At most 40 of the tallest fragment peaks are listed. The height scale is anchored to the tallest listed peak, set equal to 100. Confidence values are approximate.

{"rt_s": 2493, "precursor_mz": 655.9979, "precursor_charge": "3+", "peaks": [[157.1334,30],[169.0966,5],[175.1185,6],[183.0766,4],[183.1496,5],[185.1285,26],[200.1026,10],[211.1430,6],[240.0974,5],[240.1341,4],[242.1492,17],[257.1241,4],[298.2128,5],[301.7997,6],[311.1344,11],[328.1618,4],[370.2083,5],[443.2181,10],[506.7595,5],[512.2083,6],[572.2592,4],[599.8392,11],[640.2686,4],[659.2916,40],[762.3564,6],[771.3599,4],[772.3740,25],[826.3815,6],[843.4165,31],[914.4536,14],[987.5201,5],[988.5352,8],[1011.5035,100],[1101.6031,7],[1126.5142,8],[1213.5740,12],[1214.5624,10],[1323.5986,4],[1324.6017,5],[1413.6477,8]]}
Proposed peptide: AILQQAQSDPAALSEHMR (prob. 0.99)
Explained intensity: 78%
Protein match: STI1 domain-containing protein (SMACR_01394, A0A8S8ZUE7)
Observed mass: 1964.972 Da
Peptide ends: one end was not made by the enzyme
Residues whose order the peaks leave open: A1-I2, Q4-Q7, H16-M17
Explained peaks:
y1	175.1185
y3	443.2181
y4	572.2592
y5	659.2916
y6	772.3740
y7	843.4165
y8	914.4536
y9	1011.5035
y10	1126.5142
y11	1213.5740
b2	185.1285
b3	298.2128
y7-NH3	826.3815
y12-H2O	1323.5986
y12-NH3	1324.6017
y14-NH3++	762.3564
a2	157.1334
int(PA)	169.0966
int(QA)	200.1026
int(PAA)	240.1341
int(LQ)	242.1492
int(QQ)	257.1241
int(QQA)	328.1618
int(LQQ)	370.2083

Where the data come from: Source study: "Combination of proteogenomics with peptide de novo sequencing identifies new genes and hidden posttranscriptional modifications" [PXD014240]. The sample was sourced from Sordaria macrospora. The peptides result from digestion with trypsin.